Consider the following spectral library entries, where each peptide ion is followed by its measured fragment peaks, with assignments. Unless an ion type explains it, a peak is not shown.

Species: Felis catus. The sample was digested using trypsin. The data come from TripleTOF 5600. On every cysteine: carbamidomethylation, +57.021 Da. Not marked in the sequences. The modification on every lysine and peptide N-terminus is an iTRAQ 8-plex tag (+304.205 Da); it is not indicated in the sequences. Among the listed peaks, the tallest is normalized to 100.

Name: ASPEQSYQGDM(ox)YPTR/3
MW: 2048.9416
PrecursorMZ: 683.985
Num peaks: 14
136.074 100 immonium Y
175.117 38 y1
259.139 16 y2-NH3
305.210 23 whole tag
373.216 41 y3
376.246 79 b1
445.267 69 b2-H2O
463.277 94 b2
536.277 41 y4
560.325 16 b3
619.312 47 y5-CH4SO
689.364 28 b4
886.456 86 b6-H2O
966.392 17 y8-NH3
Conf.: 0.99

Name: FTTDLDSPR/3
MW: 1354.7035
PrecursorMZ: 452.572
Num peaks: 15
158.092 44 y1-NH3
175.119 100 y1
255.145 32 y2-NH3
272.170 15 y2
305.211 21 whole tag
342.176 7 y3-NH3
343.162 18 y6-NH3 2+
359.206 37 y3
424.285 15 a1
474.232 19 y4
535.311 7 b2-H2O
553.332 6 b2
587.304 9 y5
702.339 11 y6
769.408 7 b4
Conf.: 0.99

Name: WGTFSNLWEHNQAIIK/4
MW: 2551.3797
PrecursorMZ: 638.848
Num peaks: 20
110.074 67 immonium H
159.091 35 immonium W
451.313 100 y1
463.300 12 a1
491.283 50 b1
530.303 9 b2-H2O
548.318 46 b2
621.357 25 a3
631.342 61 b3-H2O
649.369 49 b3
677.479 19 y3
796.419 24 b4
838.913 12 b11 2+
883.471 12 b5
990.623 12 y6
997.515 35 b6
1093.559 10 b7-NH3
1110.588 38 b7
1408.696 14 b9-NH3
1425.713 21 b9
Conf.: 0.99

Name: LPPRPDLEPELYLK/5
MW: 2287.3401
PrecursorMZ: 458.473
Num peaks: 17
102.054 5 immonium E
136.076 100 immonium Y
305.212 22 whole tag
340.184 11 internal-LEP
390.301 9 a1
418.296 58 b1
451.316 74 y1
466.243 14 internal-PRPD
503.252 5 internal-PELY
547.340 6 b7 2+
563.291 50 internal-PPRPD
564.401 26 y2
727.466 8 y3
980.580 31 b6
1194.707 8 a8
1222.690 11 b8
1448.787 6 b10
Conf.: 0.99